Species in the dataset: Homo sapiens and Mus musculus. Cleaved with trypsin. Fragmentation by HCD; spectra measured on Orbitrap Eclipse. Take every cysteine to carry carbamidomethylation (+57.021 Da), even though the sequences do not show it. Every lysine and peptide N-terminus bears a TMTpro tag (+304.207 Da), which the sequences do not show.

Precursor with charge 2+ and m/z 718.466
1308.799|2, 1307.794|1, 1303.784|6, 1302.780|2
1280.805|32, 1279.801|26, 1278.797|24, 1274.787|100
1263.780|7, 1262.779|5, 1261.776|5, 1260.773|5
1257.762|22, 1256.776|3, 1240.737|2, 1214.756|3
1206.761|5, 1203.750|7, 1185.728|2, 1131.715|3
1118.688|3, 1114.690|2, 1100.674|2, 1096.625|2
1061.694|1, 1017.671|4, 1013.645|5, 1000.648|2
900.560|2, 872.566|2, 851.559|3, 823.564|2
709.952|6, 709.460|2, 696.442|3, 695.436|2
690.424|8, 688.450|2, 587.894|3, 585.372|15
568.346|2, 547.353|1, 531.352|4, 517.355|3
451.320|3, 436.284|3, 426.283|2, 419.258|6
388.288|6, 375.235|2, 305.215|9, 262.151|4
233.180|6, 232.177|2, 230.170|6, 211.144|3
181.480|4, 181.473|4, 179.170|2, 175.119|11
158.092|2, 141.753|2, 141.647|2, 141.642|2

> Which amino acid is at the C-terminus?
Arginine, i.e. R.

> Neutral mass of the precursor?
By the relation M = (m/z − 1.00728) × 2, M is 1434.917 Da.

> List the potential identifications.
NKPLISR (confidence 98%)

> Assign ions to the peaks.
158.092,y1-NH3
175.119,y1
262.151,y2
305.215,tag ion
375.235,y3
419.258,b1
531.352,b4++
568.346,y5-NH3
585.372,y5
587.894,b5++
709.460,p-H2O++
709.952,p-NH3++
823.564,a2
851.559,b2
1000.648,y6-NH3
1017.671,y6
1061.694,b4

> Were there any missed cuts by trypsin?
Zero missed sites.

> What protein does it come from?
Plasma membrane calcium-transporting ATPase 4 (ATP2B4, P23634, Homo sapiens), residues 908 to 914 (not unique: other genes encoding it, 5).

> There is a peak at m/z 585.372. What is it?
m/z 585.372: y5, the last 5 residues (PLISR), charge 1+.

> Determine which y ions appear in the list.
y1, y2, y3, y5 and y6.